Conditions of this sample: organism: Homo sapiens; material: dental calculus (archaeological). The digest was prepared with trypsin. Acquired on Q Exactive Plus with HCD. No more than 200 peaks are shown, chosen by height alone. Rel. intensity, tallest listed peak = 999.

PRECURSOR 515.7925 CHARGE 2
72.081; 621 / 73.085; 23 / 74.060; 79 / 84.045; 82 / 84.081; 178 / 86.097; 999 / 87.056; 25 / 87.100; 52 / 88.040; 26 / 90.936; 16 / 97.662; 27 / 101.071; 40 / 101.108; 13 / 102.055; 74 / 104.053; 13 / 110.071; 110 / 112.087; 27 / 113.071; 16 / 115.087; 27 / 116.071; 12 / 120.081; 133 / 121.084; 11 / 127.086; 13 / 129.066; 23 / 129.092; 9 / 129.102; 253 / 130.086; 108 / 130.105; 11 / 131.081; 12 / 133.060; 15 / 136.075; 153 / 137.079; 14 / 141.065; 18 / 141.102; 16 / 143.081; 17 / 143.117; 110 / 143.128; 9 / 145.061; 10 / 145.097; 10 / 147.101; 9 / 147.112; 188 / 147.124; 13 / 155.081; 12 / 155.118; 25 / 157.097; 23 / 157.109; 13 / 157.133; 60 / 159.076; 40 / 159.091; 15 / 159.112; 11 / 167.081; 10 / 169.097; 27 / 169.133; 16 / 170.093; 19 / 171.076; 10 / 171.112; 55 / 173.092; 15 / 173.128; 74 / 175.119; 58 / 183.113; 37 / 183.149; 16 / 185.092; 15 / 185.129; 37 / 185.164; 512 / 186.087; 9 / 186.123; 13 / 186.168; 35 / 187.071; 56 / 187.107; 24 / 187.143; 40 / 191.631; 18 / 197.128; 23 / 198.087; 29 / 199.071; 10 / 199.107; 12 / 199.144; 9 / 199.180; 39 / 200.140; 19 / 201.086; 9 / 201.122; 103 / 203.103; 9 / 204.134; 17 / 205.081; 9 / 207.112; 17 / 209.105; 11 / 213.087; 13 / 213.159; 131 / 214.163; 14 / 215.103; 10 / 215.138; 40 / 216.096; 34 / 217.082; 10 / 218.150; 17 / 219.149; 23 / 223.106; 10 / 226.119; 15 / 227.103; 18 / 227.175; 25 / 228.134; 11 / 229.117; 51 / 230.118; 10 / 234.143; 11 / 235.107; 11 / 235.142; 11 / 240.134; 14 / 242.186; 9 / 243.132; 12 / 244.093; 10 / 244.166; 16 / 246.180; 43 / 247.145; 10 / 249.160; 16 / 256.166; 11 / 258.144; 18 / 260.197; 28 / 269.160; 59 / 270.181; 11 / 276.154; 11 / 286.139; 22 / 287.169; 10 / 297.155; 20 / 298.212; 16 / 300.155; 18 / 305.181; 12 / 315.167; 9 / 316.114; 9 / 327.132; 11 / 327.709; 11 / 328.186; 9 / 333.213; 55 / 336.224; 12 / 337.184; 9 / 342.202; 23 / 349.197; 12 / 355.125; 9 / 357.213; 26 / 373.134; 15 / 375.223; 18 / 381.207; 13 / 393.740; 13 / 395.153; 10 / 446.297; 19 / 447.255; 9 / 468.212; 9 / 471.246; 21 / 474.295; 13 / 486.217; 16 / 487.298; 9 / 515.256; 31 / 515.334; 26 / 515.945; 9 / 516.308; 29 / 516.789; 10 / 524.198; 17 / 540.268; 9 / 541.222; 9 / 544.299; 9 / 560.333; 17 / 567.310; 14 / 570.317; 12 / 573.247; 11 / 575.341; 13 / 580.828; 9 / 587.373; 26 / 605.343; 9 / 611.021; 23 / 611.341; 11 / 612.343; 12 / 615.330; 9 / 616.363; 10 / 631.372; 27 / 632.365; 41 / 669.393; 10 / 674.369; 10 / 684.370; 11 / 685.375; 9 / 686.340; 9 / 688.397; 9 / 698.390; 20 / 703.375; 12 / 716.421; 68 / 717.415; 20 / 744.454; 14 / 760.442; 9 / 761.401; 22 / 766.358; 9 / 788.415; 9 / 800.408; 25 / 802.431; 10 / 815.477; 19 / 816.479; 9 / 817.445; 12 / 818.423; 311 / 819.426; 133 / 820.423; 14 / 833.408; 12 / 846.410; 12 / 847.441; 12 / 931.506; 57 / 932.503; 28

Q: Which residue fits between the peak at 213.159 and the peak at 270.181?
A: Gap: 57.022 | Match: glycine (G) | Residue mass: 57.021

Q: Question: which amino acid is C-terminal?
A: K (lysine).

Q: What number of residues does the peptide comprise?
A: Peptide length = 10 residues.

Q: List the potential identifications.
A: VLGEGELSVK (99%)

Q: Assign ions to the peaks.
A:
ion	m/z
imm V	72.081
imm V+i	73.085
imm E-18	84.045
imm K-17	84.081
imm L/I	86.097
imm L/I+i	87.100
imm K	101.108
imm E	102.055
y1-18	129.102
y1-17	130.086
y1-18+i	130.105
int. LG-28	143.117
y1	147.112
int. GE-28	159.076
int. SV-28	159.112
int. SV-18	169.097
int. LG	171.112
int. LS-28	173.128
int. LS-18	183.113
a2	185.164
a2+i	186.168
int. GE	187.071
int. SV	187.107
int. LS	201.122
b2	213.159
b2+i	214.163
int. EL-28	215.138
a3	242.186
int. EL	243.132
int. GEG	244.093
y2	246.180
b3	270.181
int. LGE	300.155
int. EGE	316.114
y3	333.213
int. GEGE	373.134
y7^2	381.207
y4	446.297
y5	575.341
y6-17	615.330
y6	632.365
y7	761.401
y8-18	800.408
y8	818.423
y8+i	819.426
y8+2i	820.423
y9	931.506
y9+i	932.503